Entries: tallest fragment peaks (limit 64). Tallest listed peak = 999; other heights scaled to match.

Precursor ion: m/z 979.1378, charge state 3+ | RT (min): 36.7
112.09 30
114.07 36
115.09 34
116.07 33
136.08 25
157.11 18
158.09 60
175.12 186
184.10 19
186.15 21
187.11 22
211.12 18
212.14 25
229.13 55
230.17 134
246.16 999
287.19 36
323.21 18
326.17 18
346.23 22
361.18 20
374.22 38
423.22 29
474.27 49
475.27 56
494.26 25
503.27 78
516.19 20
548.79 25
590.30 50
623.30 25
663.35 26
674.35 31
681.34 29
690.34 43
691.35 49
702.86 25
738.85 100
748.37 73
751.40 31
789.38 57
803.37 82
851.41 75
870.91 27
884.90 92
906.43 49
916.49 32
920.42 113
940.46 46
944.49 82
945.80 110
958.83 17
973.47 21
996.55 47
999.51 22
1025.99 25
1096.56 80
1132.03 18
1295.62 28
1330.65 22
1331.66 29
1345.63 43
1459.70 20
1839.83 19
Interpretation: (+229.16)-GSESTGPVTC(+57.02)RDEYAPPK(+100.02)AELDAR
Certainty: high
Mass error: +1.6 ppm; Share of listed intensity explained: 78%; Backbone bonds with an ion: 18 of 23; Source protein: Titin (Ttn, A2ASS6); Protein's organism: Mus musculus; Observed mass: 2934.392 Da; Order not fixed by the main ion series: P7-V8, T9-R11, P17-K18, A19-E20
Fragment matches:
175.12,y1
246.16,y2
361.18,y3
474.27,y4
674.35,y6
999.51,y8
1096.56,y9
548.79,y9^2
1330.65,y11
1459.70,y12
287.19,b1
374.22,b2
503.27,b3
590.30,b4
691.35,b5
748.37,b6
944.49,b8
681.34,b11^2
738.85,b12^2
803.37,b13^2
884.90,b14^2
1839.83,b15
920.42,b15^2
1345.63,b22^2
157.11,y1-H2O
158.09,y1-NH3
229.13,y2-NH3
346.23,a2
475.27,a3
663.35,a5
916.49,a8
973.47,parent-NH3^3
326.17,internal PK(+100.02)
423.22,internal PPK(+100.02)
494.26,internal APPK(+100.02)
623.30,internal PPK(+100.02)AE
112.09,imm R-NH3
136.08,imm Y
230.17,intact tag
1331.66,y11+i

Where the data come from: Sample: Mus musculus. Conditions of this sample: strain: C57BL/6 background; material: tibialis anterior muscle; health: mixed: healthy and Duchenne muscular dystrophy models; multiplexed genotypes: wild type, mdx, mdx52 (3 mice each); fraction: IEF fraction 21. The protein sample was treated with trypsin for digestion. MS instrument: Q Exactive | fragmentation: HCD.